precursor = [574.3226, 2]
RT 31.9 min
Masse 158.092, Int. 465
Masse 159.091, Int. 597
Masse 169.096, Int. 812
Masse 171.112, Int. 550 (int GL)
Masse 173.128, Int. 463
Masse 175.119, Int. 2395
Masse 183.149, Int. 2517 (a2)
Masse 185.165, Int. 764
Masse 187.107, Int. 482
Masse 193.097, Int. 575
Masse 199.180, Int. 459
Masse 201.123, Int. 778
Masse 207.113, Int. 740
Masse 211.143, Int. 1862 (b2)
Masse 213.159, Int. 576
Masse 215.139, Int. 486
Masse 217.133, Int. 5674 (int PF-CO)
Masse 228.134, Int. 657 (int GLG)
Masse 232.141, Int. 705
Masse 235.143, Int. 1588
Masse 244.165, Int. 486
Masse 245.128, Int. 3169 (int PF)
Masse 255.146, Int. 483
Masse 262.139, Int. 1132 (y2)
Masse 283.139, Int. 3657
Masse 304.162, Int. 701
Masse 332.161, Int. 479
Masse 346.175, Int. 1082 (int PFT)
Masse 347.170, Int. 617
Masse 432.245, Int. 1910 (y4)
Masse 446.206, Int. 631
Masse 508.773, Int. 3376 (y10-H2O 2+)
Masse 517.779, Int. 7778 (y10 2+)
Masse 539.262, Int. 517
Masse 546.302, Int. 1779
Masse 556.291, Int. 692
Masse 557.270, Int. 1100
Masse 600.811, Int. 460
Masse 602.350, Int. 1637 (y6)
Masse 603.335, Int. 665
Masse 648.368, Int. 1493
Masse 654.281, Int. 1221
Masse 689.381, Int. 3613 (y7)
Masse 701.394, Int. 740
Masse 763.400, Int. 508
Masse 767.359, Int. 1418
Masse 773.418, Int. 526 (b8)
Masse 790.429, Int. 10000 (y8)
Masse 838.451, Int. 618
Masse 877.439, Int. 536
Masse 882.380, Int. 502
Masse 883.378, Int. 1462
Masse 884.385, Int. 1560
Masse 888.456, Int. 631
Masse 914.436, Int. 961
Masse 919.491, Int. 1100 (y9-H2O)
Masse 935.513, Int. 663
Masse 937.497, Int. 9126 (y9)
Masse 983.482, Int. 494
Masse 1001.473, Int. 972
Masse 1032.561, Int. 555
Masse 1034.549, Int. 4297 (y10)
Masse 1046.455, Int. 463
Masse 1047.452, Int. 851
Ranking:
* IPFTSGLGLDK (99%)
Monoisotopic mass: 1146.6285 Da
Precursor error: +1.9 ppm
Cleavages seen: 8 of 10
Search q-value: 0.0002
Neutral mass: 1146.631 Da

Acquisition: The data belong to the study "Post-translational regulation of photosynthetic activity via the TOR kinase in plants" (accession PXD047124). In terms of species, the sample is from Nicotiana benthamiana. Peptides were produced with trypsin as the protease. Acquired on Q Exactive with HCD.